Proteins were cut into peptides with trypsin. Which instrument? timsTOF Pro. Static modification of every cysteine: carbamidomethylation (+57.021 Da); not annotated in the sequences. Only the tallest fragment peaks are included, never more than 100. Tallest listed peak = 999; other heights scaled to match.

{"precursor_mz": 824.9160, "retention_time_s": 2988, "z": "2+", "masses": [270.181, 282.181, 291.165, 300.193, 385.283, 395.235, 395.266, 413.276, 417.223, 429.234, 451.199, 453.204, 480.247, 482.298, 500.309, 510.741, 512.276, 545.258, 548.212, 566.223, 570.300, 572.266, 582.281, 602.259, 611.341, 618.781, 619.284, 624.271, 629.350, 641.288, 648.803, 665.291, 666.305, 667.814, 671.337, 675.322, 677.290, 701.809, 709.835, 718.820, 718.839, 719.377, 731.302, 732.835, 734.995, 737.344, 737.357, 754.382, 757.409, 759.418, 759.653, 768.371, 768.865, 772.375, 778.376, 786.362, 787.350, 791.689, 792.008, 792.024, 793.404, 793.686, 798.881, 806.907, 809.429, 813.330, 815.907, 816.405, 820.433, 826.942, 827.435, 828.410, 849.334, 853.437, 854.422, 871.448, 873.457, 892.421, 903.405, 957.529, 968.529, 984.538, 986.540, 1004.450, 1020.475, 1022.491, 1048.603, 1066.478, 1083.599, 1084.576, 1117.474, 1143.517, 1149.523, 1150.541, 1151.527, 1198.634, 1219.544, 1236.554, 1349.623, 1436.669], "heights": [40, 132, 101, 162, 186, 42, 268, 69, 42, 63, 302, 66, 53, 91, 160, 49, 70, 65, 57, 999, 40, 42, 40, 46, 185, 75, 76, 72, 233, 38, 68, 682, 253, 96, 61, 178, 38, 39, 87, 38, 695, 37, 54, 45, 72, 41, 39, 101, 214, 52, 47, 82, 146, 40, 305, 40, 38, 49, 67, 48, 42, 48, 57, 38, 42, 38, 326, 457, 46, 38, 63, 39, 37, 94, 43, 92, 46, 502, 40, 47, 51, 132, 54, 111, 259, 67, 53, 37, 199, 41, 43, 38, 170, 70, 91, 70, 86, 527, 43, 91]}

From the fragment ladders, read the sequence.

The precursor at m/z 824.9160, charge 2+, has a neutral mass of 1647.817 Da.

y-ion series, C-terminus onward, starting at 19.018 (water plus a proton):
y? 291.165: +272.147 = residues left unassigned
y? 451.199: +160.034 = C(+57.02)
y? 566.223: +115.024 = D
y? 665.291: +99.068 = V
y? 778.376: +113.085 = L/I
y? 892.421: +114.045 = N
y? 1020.475: +128.054 = Q
y? 1149.523: +129.048 = E
y? 1236.554: +87.031 = S
y? 1349.623: +113.069 = L/I
y? 1436.669: +87.046 = S
Taking the last y ion from MH+ leaves 212.16 = tentatively L/I + V, order unknown

b ions in order from the N-terminus, measured from a proton (1.007):
b? 300.193: +299.186 = residues left unassigned
b? 413.276: +113.083 = L/I
b? 500.309: +87.033 = S
b? 629.350: +129.041 = E
b? 757.409: +128.059 = Q
b? 871.448: +114.039 = N
b? 984.538: +113.090 = L/I
b? 1083.599: +99.061 = V
b? 1198.634: +115.035 = D

Combined: {212.16}SLSEQNLVDC{272.147}. These steps give only the mass of each gap. Each L may be isoleucine.

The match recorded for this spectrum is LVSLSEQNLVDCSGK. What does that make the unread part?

LV weighs 212.152, for the gap of 212.16.
SGK weighs 272.148, for the gap of 272.147.
Total: 1647.814 Da calculated, 1647.817 Da from the precursor.

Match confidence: confident
Ions assigned:
291.17	y3 +SGK
451.20	y4 +C
566.22	y5 +D
665.29	y6 +V
778.38	y7 +L
892.42	y8 +N
1020.48	y9 +Q
510.74	y9++
1149.52	y10 +E
1236.55	y11 +S
618.78	y11++
1349.62	y12 +L
675.32	y12++
1436.67	y13 +S
718.84	y13++
768.37	y14++ +V
300.19	b3 +LVS
413.28	b4 +L
500.31	b5 +S
629.35	b6 +E
757.41	b7 +Q
871.45	b8 +N
984.54	b9 +L
1083.60	b10 +V
1198.63	b11 +D
548.21	y5-H2O
709.84	y13-H2O++
282.18	b3-H2O
395.27	b4-H2O
482.30	b5-H2O
611.34	b6-H2O
853.44	b8-H2O
854.42	b8-NH3
385.28	a4
815.91	prec-H2O++
816.41	prec-NH3++
619.28	y11++ iso1